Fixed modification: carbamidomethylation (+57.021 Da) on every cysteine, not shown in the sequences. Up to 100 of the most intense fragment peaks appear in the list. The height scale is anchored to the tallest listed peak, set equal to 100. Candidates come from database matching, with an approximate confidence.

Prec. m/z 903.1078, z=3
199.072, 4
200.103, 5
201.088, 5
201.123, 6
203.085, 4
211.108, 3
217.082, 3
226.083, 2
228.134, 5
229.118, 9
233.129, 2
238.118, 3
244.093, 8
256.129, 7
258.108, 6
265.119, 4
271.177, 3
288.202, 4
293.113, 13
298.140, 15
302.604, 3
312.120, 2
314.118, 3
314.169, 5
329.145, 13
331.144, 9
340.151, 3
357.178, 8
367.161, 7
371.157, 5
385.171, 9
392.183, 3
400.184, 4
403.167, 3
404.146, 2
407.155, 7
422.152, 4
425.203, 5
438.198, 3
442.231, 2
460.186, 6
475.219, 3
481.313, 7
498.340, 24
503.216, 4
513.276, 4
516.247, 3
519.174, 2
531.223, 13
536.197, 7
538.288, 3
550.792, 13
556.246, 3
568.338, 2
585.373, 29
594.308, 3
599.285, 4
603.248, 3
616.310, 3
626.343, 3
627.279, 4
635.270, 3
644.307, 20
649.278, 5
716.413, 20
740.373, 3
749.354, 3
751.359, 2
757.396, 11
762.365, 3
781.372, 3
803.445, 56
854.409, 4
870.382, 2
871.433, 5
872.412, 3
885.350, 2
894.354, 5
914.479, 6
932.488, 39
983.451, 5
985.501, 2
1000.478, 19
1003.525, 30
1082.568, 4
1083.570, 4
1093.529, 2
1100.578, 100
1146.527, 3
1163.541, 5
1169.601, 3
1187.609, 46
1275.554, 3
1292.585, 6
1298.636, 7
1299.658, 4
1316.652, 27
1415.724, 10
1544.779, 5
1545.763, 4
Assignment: MAQEALLNEYEVESPAESMSPILR
Match confidence: secure
Modified residues: none
Molecular formula: C116H187N29O41S2
Calculated monoisotopic mass: 2706.2881 Da
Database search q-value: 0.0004
Source protein: Skeleton-binding protein 1 (PF3D7_0501300, Q8I487)
Protein positions: 174-197
Residues whose order the peaks leave open: M1-A2, P21-I22, L23-R24
Ion assignments:
199.072  int(ES-H2O)
200.103  int(AQ)
201.088  int(EA)
201.123  int(EV-CO)
203.085  b2
211.108  int(EV-H2O)
217.082  int(ES)
226.083  int(NE-H2O)
228.134  int(LN)
229.118  int(EV)
238.118  int(SPA-H2O)
244.093  int(NE)
256.129  int(SPA)
258.108  int(QE)
265.119  int(EY-CO)
271.177  y2-NH3
288.202  y2
293.113  int(EY)
298.140  int(PAE)
314.118  b3-NH3
314.169  int(EAL)
329.145  int(AQE)
331.144  b3
357.178  int(LNE)
385.171  int(ESPA)
392.183  int(YEV)
400.184  int(AQEA)
403.167  int(SMSP)
407.155  int(NEY)
442.231  int(QEAL)
460.186  b4
481.313  y4-NH3
498.340  y4
531.223  b5
536.197  int(NEYE)
550.792  y10++
585.373  y5
594.308  y11++
603.248  int(PAESMS)
616.310  a6
627.279  b6-NH3
644.307  b6
716.413  y6
757.396  b7
803.445  y7
854.409  y15++
871.433  b8
914.479  y8-H2O
932.488  y8
983.451  b9-NH3
1000.478  b9
1003.525  y9
1082.568  y10-H2O
1083.570  y10-H2O isotope
1100.578  y10
1163.541  b10
1169.601  y11-H2O
1187.609  y11
1275.554  b11-NH3
1292.585  b11
1298.636  y12-H2O
1316.652  y12
1415.724  y13

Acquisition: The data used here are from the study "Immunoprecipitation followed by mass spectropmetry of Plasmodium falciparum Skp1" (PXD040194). Origin (species): Plasmodium falciparum 3D7. Proteins were proteolysed with trypsin. Acquisition: HCD on Q Exactive HF.